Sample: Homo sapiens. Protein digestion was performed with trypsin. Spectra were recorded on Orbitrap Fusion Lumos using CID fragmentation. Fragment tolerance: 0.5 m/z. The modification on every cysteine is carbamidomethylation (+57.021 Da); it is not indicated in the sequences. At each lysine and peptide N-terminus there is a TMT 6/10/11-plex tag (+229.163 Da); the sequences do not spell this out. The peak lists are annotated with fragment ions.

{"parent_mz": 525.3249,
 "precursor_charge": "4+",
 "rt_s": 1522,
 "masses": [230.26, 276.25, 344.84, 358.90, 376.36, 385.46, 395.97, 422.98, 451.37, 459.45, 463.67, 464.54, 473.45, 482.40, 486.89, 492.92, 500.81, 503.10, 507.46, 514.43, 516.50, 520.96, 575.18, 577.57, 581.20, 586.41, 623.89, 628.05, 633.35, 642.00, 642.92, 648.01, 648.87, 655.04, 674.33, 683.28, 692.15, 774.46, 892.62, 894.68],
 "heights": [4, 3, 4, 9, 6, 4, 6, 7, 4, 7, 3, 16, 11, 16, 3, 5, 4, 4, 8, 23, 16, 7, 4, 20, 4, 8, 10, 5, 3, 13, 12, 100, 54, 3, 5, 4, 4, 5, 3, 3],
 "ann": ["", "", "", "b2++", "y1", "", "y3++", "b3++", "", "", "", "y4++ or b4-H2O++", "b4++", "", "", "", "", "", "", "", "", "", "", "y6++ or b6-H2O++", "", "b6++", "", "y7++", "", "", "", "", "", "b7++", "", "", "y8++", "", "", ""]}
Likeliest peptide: KEQTPEHGKK (0.99)
PTMs: only the fixed ones; Elemental formula: C82[13C]16H164N20[15N]4O25; Precursor mass error: -0.6 ppm; Matched intensity: 22%; Cleavages seen: 6 of 9; From protein: Ribosomal L1 domain-containing protein 1 (RSL1D1, O76021); Organism: Homo sapiens; Observed mass: 2097.270 Da